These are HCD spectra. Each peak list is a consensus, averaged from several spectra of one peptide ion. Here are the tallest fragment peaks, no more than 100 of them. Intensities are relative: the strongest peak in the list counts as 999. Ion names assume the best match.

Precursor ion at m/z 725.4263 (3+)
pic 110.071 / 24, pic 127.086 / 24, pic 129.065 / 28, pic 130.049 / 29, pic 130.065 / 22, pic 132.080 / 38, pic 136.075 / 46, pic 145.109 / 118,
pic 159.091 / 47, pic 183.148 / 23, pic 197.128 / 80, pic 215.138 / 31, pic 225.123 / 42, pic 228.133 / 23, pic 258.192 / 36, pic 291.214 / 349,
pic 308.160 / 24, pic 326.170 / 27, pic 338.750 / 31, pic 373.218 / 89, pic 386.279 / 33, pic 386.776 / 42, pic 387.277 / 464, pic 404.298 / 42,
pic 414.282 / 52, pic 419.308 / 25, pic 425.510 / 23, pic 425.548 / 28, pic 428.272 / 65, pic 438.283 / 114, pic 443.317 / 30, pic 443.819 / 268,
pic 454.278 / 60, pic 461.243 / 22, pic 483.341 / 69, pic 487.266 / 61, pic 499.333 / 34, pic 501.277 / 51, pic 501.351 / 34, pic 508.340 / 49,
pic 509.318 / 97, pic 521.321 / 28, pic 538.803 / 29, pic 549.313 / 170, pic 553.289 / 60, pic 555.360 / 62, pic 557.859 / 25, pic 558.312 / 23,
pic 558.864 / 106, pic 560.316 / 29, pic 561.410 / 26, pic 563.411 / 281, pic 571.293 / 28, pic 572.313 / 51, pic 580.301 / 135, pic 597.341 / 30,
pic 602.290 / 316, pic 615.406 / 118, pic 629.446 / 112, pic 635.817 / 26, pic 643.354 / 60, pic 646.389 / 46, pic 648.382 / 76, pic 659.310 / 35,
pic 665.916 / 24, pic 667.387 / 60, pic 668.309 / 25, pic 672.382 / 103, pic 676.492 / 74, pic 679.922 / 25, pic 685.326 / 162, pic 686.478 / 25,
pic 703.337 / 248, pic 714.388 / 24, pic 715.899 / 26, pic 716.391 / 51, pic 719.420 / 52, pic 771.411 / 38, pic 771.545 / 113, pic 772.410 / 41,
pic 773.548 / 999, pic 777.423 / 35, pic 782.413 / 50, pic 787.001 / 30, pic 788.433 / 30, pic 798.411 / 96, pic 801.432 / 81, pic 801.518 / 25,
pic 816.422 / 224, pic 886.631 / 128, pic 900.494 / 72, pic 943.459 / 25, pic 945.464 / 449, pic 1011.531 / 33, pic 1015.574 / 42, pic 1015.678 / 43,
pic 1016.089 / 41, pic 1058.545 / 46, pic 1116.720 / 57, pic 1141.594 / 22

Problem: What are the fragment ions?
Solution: 145.109 intact tag; 197.128 internal-TL-H2O; 215.138 internal-TL; 258.192 b1; 291.214 y1; 338.750 y3++; 373.218 b2; 387.277 y4++; 443.819 y5++; 483.341 internal-PIK[+144.1021]; 487.266 b3; 499.333 y6-H2O++; 508.340 y6++; 558.864 y7++; 563.411 y2; 602.290 b4; 615.406 y8++; 676.492 y3; 679.922 y9++; 685.326 b5-H2O; 703.337 b5; 719.420 precursor-H2O+++; 773.548 y4; 788.433 a6; 798.411 b6-H2O; 816.422 b6; 886.631 y5; 945.464 b7; 1015.678 y6; 1058.545 b8; 1116.720 y7

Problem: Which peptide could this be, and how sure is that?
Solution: [+144.1021]-IDNDTLEITELPIK[+144.1021]K[+144.1021]
Est. probability: 0.99
Runners-up: -